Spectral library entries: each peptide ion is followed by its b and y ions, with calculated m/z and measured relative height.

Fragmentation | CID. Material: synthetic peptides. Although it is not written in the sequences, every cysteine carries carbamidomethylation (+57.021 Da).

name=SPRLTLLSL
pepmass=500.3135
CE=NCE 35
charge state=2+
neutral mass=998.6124
m/z & norm. int. & ion \\
781.493 & 999 & b7 \\
434.766 & 719 & b8++ \\
219.134 & 512 & y2 \\
868.525 & 197 & b8 \\
668.409 & 195 & b6 \\
332.218 & 103 & y3 \\
391.250 & 96 & b7++ \\
555.325 & 84 & b5 \\
445.302 & 43 & y4 \\
341.193 & 22 & b3 \\
454.277 & 21 & b4 \\
546.350 & 14 & y5 \\
659.434 & 13 & y6 \\
408.271 & 13 & y7++ \\
815.535 & 6 & y7 \\
456.797 & 5 & y8++ \\
185.092 & 1 & b2 \\
334.708 & 1 & b6++ \\
278.166 & 1 & b5++ \\
//

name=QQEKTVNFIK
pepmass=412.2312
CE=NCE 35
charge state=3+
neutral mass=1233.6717
m/z & norm. int. & ion \\
521.308 & 999 & y4 \\
489.785 & 427 & y8++ \\
425.263 & 300 & y7++ \\
361.216 & 114 & y6++ \\
544.790 & 110 & b9++ \\
620.377 & 79 & y5 \\
261.158 & 70 & y4++ \\
147.113 & 67 & y1 \\
260.197 & 62 & y2 \\
721.424 & 45 & y6 \\
553.814 & 42 & y9++ \\
310.692 & 38 & y5++ \\
257.124 & 35 & b2 \\
488.248 & 29 & b8++ \\
514.262 & 22 & b4 \\
386.167 & 19 & b3 \\
357.693 & 18 & b6++ \\
204.136 & 10 & y3++ \\
615.310 & 4 & b5 \\
308.158 & 2 & b5++ \\
975.489 & 1 & b8 \\
//

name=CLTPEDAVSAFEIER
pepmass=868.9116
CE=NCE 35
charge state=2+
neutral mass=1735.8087
m/z & norm. int. & ion \\
851.426 & 999 & y7 \\
1362.654 & 950 & y12 \\
732.354 & 429 & y13++ \\
375.170 & 387 & b3 \\
681.830 & 332 & y12++ \\
1463.701 & 239 & y13 \\
693.357 & 225 & y5 \\
546.288 & 174 & y4 \\
764.394 & 171 & y6 \\
1021.531 & 155 & y9 \\
787.329 & 155 & b7 \\
1562.704 & 144 & b14 \\
950.494 & 135 & y8 \\
1191.535 & 119 & b11 \\
1136.558 & 110 & y10 \\
886.398 & 96 & b8 \\
417.246 & 92 & y3 \\
1044.467 & 89 & b10 \\
973.430 & 80 & b9 \\
274.122 & 57 & b2 \\
1320.578 & 56 & b12 \\
716.292 & 54 & b6 \\
601.265 & 51 & b5 \\
304.162 & 45 & y2 \\
1265.601 & 43 & y11 \\
511.269 & 39 & y9++ \\
475.751 & 37 & y8++ \\
426.217 & 33 & y7++ \\
1433.662 & 25 & b13 \\
472.222 & 14 & b4 \\
633.304 & 12 & y11++ \\
//

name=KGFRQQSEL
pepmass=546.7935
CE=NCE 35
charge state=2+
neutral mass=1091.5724
m/z & norm. int. & ion \\
481.246 & 999 & b8++ \\
964.485 & 976 & y8 \\
416.725 & 257 & b7++ \\
745.410 & 226 & b6 \\
489.293 & 188 & b4 \\
907.463 & 133 & y7 \\
617.352 & 105 & b5 \\
373.209 & 97 & b6++ \\
832.442 & 81 & b7 \\
760.395 & 73 & y6 \\
454.235 & 44 & y7++ \\
961.485 & 41 & b8 \\
348.177 & 31 & y3 \\
476.235 & 30 & y4 \\
309.180 & 23 & b5++ \\
604.294 & 21 & y5 \\
261.145 & 20 & y2 \\
333.192 & 14 & b3 \\
186.124 & 13 & b2 \\
245.150 & 4 & b4++ \\
//

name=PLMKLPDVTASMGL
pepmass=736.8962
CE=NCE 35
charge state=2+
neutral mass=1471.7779
m/z & norm. int. & ion \\
671.349 & 999 & b13++ \\
894.512 & 759 & b8 \\
583.364 & 689 & b5 \\
890.429 & 681 & y9 \\
577.318 & 612 & b11++ \\
579.281 & 481 & y6 \\
1066.597 & 477 & b10 \\
642.838 & 470 & b12++ \\
995.559 & 369 & b9 \\
631.828 & 332 & y12++ \\
680.416 & 332 & b6 \\
1153.629 & 325 & b11 \\
470.280 & 312 & b4 \\
678.349 & 284 & y7 \\
1003.513 & 274 & y10 \\
795.443 & 237 & b7 \\
533.802 & 226 & b10++ \\
1262.648 & 185 & y12 \\
566.308 & 161 & y11++ \\
342.185 & 158 & b3 \\
320.164 & 151 & y3 \\
1131.608 & 141 & y11 \\
478.233 & 134 & y5 \\
407.196 & 117 & y4 \\
688.370 & 69 & y13++ \\
398.225 & 64 & b7++ \\
498.283 & 58 & b9++ \\
793.376 & 51 & y8 \\
1284.669 & 48 & b12 \\
211.144 & 47 & b2 \\
1341.691 & 13 & b13 \\
//

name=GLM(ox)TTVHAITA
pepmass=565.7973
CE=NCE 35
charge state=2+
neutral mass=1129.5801
m/z & norm. int. & ion \\
940.492 & 999 & b9 \\
521.273 & 753 & b10++ \\
512.283 & 324 & y5 \\
191.103 & 297 & y2 \\
470.750 & 175 & b9++ \\
813.446 & 117 & y8 \\
480.745 & 97 & y9++ \\
611.351 & 92 & y6 \\
827.408 & 54 & b8 \\
318.148 & 51 & b3 \\
520.244 & 41 & b5 \\
537.287 & 35 & y10++ \\
960.482 & 30 & y9 \\
712.399 & 30 & y7 \\
375.224 & 27 & y4 \\
756.371 & 23 & b7 \\
304.187 & 20 & y3 \\
419.196 & 17 & b4 \\
414.208 & 11 & b8++ \\
619.312 & 9 & b6 \\
1041.540 & 8 & b10 \\
171.113 & 4 & b2 \\
407.227 & 2 & y8++ \\
1073.566 & 2 & y10 \\
//